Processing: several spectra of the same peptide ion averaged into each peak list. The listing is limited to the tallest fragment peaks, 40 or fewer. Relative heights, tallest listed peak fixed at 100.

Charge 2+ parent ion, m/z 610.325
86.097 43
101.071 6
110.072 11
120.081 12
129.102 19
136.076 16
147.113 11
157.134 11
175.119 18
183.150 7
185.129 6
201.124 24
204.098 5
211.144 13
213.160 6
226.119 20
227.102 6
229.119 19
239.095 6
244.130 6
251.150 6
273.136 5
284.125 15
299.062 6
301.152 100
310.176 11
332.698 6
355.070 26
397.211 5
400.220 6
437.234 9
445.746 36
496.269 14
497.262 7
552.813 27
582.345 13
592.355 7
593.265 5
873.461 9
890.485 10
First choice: DLTPEVSFRR
Probability: 99%
Modifications: none | Bond coverage: 5 of 9 | From protein: Anaerobic dimethyl sulfoxide reductase chain B (dmsB, P18776) | Order not fixed by the main ion series: P4-E5, V6-R9
Interpreted peaks: 86.097 [imm L/I], 445.746 [y7(2+)], 552.813 [y9(2+)], 201.124 [a2], 229.119 [b2], 175.119 [y1], 496.269 [y8(2+)], 120.081 [imm F], 890.485 [y7], 873.461 [y7-17], 437.234 [y7-17(2+)], 332.698 [y5(2+)]

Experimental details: Species of origin: Escherichia coli. Which fragmentation method? HCD.